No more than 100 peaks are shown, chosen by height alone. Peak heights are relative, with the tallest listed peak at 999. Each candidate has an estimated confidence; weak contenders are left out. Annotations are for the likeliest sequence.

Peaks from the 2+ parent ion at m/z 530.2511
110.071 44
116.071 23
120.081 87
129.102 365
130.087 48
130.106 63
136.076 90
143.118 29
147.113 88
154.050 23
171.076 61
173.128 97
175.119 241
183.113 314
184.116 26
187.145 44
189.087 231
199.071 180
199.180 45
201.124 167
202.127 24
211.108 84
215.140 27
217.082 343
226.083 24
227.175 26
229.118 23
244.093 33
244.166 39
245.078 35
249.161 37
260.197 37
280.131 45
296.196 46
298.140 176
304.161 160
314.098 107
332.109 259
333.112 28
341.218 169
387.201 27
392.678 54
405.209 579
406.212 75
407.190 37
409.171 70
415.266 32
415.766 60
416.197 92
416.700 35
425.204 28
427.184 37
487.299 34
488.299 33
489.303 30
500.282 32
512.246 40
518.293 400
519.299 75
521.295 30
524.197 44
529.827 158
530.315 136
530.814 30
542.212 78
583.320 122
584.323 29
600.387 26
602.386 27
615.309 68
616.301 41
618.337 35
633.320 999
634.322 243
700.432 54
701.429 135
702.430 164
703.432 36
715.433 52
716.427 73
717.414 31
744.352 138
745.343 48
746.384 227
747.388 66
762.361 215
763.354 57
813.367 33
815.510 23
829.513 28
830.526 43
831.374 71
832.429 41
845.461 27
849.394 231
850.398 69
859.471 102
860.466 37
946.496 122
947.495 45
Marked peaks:
175.12,y1 +R
304.16,y2 +E
405.21,y3 +T
518.29,y4 +L
633.32,y5 +D
762.36,y6 +E
849.39,y7 +S
425.20,y7++
211.11,b2 +(pyro)-QV
298.14,b3 +S
427.18,b4 +E
542.21,b5 +D
387.20,y3-H2O
500.28,y4-H2O
615.31,y5-H2O
744.35,y6-H2O
745.34,y6-NH3
416.20,y7-H2O++
280.13,b3-H2O
409.17,b4-H2O
524.20,b5-H2O
183.11,a2
187.15,internal LT-CO
189.09,internal SE-CO
199.07,internal SE-H2O
201.12,internal DL-CO
215.14,internal LT
217.08,internal SE
229.12,internal DL
245.08,internal ED
314.10,internal SED-H2O
332.11,internal SED
184.12,a2 13C
202.13,internal DL-CO 13C
333.11,internal SED 13C
406.21,y3 13C
416.70,y7-H2O++ 13C
519.30,y4 13C
634.32,y5 13C
850.40,y7 13C
First choice: (pyro)-QVSEDLTER
Estimated confidence: 0.99
Molecular formula: C43H70N12O19 | Intensity explained: 61% | Cleavages seen: 7 of 8 | Measured neutral mass: 1058.488 Da

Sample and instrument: The specimen is from Scophthalmus maximus. Sample details: material: liver lipid droplets; time: 48 hours post-injection; treatment: PBS injection (control). The protease used was trypsin. Which instrument and fragmentation? Q Exactive HF and HCD.